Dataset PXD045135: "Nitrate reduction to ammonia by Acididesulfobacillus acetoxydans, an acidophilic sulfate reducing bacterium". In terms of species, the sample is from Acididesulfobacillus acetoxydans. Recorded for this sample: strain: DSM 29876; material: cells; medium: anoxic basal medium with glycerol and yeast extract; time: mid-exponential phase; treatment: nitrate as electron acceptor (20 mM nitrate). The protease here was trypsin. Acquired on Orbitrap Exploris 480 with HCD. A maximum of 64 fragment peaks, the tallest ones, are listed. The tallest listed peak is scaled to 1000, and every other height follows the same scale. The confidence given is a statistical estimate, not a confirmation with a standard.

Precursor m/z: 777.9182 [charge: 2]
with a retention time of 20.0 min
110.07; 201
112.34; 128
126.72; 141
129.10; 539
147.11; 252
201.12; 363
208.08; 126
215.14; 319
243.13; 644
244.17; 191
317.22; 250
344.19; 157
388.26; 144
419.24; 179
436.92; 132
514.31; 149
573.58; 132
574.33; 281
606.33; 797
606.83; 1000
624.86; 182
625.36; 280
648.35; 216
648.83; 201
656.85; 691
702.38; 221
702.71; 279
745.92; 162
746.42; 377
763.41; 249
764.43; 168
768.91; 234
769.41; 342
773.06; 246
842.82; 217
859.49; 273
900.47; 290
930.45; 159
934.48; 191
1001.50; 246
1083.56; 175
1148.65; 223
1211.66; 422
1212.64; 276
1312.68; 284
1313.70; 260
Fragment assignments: y1 +K at 147.11; y3 +GL at 317.22; y4 +A at 388.26; y7 +EM(+15.99)V at 763.41; y8 +H at 900.47; y9 +T at 1001.50; y11 +PL at 1211.66; y11++ at 606.33; y12 +T at 1312.68; y12++ at 656.85; b2 +IE at 243.13; b3 +T at 344.19; y1-H2O at 129.10; y11-CH4SO++ at 574.33; y12-CH4SO++ at 624.86; y12-NH3++ at 648.35; a2 at 215.14; precursor-CH4SO++ at 745.92; precursor-H2O++ at 768.91; precursor-NH3++ at 769.41; imm. H at 110.07; y11++ isotope at 606.83; y12-CH4SO++ isotope at 625.36
Sequences that fit:
1. IETPLTHEM(+15.99)VAGLK | very high, 99%
Precursor mass error: +6.1 ppm
Share of listed intensity explained: 63%
Observed mass: 1553.822 Da
Order not shown by the fragments: I1-E2, P4-L5, E8-V10, G12-L13